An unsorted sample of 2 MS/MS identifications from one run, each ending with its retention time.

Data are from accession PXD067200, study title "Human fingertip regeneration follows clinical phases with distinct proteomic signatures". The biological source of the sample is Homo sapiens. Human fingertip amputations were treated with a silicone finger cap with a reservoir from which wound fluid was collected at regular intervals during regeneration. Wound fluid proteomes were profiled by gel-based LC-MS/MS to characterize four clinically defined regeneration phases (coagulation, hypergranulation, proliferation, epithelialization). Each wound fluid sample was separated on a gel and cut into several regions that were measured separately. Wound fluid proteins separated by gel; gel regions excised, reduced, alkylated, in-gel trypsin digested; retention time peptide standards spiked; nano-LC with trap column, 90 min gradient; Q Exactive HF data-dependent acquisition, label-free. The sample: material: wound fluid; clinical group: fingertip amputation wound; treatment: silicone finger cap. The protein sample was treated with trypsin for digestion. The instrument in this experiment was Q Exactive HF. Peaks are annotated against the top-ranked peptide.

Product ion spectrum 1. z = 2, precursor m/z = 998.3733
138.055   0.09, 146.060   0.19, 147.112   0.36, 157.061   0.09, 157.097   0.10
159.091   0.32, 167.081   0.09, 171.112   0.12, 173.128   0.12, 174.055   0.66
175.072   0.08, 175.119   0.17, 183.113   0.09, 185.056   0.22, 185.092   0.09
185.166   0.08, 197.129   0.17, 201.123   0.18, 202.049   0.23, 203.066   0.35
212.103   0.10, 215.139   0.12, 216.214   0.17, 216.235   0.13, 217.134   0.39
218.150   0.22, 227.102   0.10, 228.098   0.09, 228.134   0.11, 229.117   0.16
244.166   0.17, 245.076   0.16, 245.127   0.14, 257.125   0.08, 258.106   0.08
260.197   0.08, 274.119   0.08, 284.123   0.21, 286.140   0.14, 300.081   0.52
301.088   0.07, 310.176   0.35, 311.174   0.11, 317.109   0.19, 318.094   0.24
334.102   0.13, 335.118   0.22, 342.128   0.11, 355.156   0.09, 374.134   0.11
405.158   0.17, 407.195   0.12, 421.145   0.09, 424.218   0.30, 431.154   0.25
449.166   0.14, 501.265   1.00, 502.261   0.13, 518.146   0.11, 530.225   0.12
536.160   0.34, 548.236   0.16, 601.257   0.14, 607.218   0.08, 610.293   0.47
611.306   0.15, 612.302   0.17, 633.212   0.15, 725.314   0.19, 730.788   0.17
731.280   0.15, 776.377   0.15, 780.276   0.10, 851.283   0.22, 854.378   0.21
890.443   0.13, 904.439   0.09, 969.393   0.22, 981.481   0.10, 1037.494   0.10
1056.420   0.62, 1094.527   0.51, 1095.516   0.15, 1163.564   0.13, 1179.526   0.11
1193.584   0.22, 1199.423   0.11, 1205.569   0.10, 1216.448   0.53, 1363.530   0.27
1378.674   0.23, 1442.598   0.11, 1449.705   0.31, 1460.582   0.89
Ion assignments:
m/z 147.112: y1
m/z 159.091: imm. W
m/z 175.072: a2
m/z 185.056: b2-H2O
m/z 203.066: b2
m/z 300.081: b3-H2O
m/z 310.176: y2
m/z 318.094: b3
m/z 405.158: internal PFC(cam)
m/z 407.195: y3-NH3
m/z 424.218: y3
m/z 431.154: internal DW(diox)P
m/z 518.146: b4-H2O
m/z 536.160: b4
m/z 607.218: internal PFC(cam)SD
m/z 610.293: y4
m/z 633.212: b5
m/z 725.314: y5
m/z 730.788: y11²⁺
m/z 780.276: b6
m/z 854.378: y6
m/z 969.393: y7
m/z 1056.420: y8
m/z 1199.423: y9-NH3
m/z 1216.448: y9
m/z 1363.530: y10
m/z 1460.582: y11
Matches:
1) DSDW(diox)PFC(cam)SDEDWNYK (confidence 90%)
RT: 83.3 min

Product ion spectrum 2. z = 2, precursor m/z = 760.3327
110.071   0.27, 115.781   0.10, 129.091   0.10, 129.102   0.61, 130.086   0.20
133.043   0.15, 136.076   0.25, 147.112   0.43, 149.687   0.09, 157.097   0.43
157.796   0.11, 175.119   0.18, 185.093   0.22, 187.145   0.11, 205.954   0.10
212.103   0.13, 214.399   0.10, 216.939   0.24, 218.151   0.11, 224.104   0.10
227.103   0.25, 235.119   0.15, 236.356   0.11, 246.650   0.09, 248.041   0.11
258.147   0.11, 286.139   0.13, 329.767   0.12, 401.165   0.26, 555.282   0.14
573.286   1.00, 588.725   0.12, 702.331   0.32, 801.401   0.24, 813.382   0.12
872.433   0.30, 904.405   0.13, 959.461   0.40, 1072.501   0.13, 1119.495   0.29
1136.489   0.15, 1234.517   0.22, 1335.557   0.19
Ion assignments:
m/z 129.102: y1-H2O
m/z 130.086: y1-NH3
m/z 133.043: imm. C(cam)
m/z 147.112: y1
m/z 157.097: a2
m/z 185.093: b2
m/z 227.103: internal EP
m/z 258.147: a3
m/z 286.139: b3
m/z 401.165: b4
m/z 555.282: y5-H2O
m/z 573.286: y5
m/z 702.331: y6
m/z 801.401: y7
m/z 872.433: y8
m/z 959.461: y9
m/z 1119.495: y10
m/z 1234.517: y11
m/z 1335.557: y12
Matches:
1) SPTDC(cam)SAVEPEAEK (confidence 99%)
RT: 43.9 min